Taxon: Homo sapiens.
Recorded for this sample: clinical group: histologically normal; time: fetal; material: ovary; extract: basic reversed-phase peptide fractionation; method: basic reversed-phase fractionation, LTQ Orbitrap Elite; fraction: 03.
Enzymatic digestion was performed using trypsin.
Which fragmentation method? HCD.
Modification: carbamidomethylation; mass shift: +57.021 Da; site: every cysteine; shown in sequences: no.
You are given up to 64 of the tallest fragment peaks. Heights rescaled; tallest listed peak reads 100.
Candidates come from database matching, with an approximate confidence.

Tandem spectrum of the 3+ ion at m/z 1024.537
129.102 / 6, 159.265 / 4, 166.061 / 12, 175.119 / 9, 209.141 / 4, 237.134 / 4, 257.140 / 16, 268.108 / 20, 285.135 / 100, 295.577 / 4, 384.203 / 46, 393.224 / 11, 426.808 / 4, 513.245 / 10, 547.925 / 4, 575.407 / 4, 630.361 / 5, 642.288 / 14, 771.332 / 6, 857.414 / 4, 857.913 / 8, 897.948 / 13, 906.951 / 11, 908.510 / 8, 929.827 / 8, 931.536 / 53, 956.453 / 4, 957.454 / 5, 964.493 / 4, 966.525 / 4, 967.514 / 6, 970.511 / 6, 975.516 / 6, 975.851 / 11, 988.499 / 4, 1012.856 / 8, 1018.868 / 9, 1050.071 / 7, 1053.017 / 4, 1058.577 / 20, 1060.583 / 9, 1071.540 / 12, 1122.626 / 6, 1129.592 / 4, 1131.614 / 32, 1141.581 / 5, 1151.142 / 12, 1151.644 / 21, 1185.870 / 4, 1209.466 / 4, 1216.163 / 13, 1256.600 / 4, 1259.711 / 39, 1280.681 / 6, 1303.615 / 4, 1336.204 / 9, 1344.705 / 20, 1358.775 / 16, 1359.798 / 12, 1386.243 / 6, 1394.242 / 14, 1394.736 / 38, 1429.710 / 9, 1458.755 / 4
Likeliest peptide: FHVEEEGKGKDASGNKVKAEPAKIEAFR
Assignment confidence: 99%
Lower-ranked matches: none
Molecular formula: C135H215N39O43
Protein match: Phosphoglycerate kinase 1 (PGK1, P00558)
Residues: 124-151
Species: Homo sapiens
Observed mass: 3070.589 Da
Peak assignments:
- 175.119: y1
- 209.141: int. HV-CO
- 237.134: int. HV
- 257.140: a2
- 285.135: b2
- 384.203: b3
- 393.224: y3
- 513.245: b4
- 630.361: y11++
- 642.288: b5
- 771.332: b6
- 857.414: b16++
- 857.913: b16++ isotope
- 897.948: b17-H2O++
- 906.951: b17++
- 908.510: y17++
- 929.827: y26+++
- 931.536: y8
- 956.453: b8
- 975.516: y27+++
- 975.851: y27+++ isotope
- 1018.868: prec-NH3+++
- 1050.071: y20-NH3++
- 1058.577: y20++
- 1060.583: y9
- 1122.626: y21++
- 1131.614: y10
- 1141.581: b10
- 1151.142: y22++
- 1151.644: y22++ isotope
- 1256.600: b11
- 1259.711: y11
- 1336.204: y25-NH3++
- 1344.705: y25++
- 1358.775: y12
- 1394.242: y26++
- 1394.736: y26++ isotope